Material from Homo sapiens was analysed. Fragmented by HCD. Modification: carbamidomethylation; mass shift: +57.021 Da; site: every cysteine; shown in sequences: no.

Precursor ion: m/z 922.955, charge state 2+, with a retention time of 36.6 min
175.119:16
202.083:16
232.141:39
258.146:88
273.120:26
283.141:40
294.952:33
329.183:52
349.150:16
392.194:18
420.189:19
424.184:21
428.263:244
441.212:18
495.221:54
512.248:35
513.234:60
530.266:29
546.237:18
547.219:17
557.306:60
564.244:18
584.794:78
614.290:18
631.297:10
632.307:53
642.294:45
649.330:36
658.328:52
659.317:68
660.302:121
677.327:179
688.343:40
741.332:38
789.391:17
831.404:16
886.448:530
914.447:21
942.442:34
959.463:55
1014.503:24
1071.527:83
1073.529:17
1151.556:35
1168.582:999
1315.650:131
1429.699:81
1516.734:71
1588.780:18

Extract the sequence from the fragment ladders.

A neutral mass of 1843.895 Da follows from the precursor at m/z 922.955 with charge 2+.

Reading the y ions from the C-terminus, with water plus a proton (19.018) as the start:
y1 175.119: +156.101 = R
y2 232.141: +57.022 = G
y4 428.263: +196.122 = a gap that may be P + V (this step gives no order)
y5 557.306: +129.043 = E
y6 688.343: +131.037 = M
y7 789.391: +101.048 = T
y8 886.448: +97.057 = P
y9 1014.503: +128.055 = Q
y10 1071.527: +57.024 = G
y11 1168.582: +97.055 = P
y12 1315.650: +147.068 = F
y13 1429.699: +114.049 = N
y14 1516.734: +87.035 = S
Step from the final y ion to the whole peptide (MH+): 328.17 = a gap, left open

b series, N-terminal residue first, counted from a proton (1.007):
b? 258.146: +257.139 = a gap that may be E + K, or R + T (this step gives no order)
b? 329.183: +71.037 = A
b? 677.327: +348.144 = a gap, left open
b? 831.404: +154.077 = a gap that may be G + P (this step gives no order)
b? 959.463: +128.059 = Q

Together the steps give (257.139 Da)ASNFPGQPTME(196.122 Da)GR, with each open stretch written as its mass.

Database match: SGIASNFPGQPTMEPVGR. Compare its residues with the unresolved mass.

The gap of 257.139 is SGI, calculated 257.138.
The gap of 196.122 is PV, calculated 196.121.
The whole peptide comes to 1843.889 Da, against 1843.895 measured.

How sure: 0.99
Assigned peaks: y11+ = 1168.582; y8+ = 886.448; y4+ = 428.263; b7+ = 677.327; y12+ = 1315.650; b7-NH3+ = 660.302; b3+ = 258.146; y10+ = 1071.527; y13+ = 1429.699; y11++ = 584.794; y14+ = 1516.734; b7-H2O+ = 659.317; y5+ = 557.306; b6-NH3+ = 513.234; b10+ = 959.463; b4+ = 329.183; y12++ = 658.328; int(PGQ) = 283.141; y6+ = 688.343; y2+ = 232.141; y12-H2O++ = 649.330; b6-H2O+ = 512.248; y11-NH3+ = 1151.556; b10-NH3+ = 942.442; int(ASN) = 273.120; y9+ = 1014.503; p-NH3++ = 914.447; int(ASNF) = 420.189; y7+ = 789.391; int(SN) = 202.083; int(SNF) = 349.150; y1+ = 175.119; b9+ = 831.404